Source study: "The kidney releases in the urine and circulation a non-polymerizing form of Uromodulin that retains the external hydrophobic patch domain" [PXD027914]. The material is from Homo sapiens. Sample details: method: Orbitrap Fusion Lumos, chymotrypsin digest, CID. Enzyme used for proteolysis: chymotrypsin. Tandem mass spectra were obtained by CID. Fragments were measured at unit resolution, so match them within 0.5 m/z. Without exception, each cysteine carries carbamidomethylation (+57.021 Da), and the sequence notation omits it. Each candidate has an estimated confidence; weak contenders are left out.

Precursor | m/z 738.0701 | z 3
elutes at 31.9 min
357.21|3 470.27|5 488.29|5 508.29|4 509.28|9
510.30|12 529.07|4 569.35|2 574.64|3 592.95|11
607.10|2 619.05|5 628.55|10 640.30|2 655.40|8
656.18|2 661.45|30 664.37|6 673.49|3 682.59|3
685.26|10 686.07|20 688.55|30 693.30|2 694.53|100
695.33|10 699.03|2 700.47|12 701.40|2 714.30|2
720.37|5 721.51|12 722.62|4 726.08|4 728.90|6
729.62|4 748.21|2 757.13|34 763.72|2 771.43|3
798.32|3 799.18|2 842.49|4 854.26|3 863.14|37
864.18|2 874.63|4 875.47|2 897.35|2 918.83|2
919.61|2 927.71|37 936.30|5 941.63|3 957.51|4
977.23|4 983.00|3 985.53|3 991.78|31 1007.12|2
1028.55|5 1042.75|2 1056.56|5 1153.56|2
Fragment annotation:
488.29	y4
592.95	b12^2+
628.55	b13^2+
661.45	b20^3+
686.07	b14^2+
694.53	b21^3+
700.47	y6
701.40	y6 isotope
721.51	b15^2+
757.13	b16^2+
771.43	y7
842.49	y8
863.14	b18^2+
927.71	b19^2+
957.51	y9
985.53	b10
991.78	b20^2+
1007.12	y20^2+
1028.55	y10
1056.56	b11
Matches:
1. KAAGSRDVSLAKADAAPDEKVL [99%]
Mods: none
Formula: C94H162N28O33
Monoisotopic mass: 2211.1859 Da
Precursor error: +1.2 ppm
Backbone bonds with an ion: 12 of 21
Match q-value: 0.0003
From protein: Polymeric immunoglobulin receptor (PIGR, P01833)
Neutral mass: 2211.188 Da
Cleavage: one end was not made by the enzyme
Residues the ladder does not order: K1-A2, A3-L10, P17-D18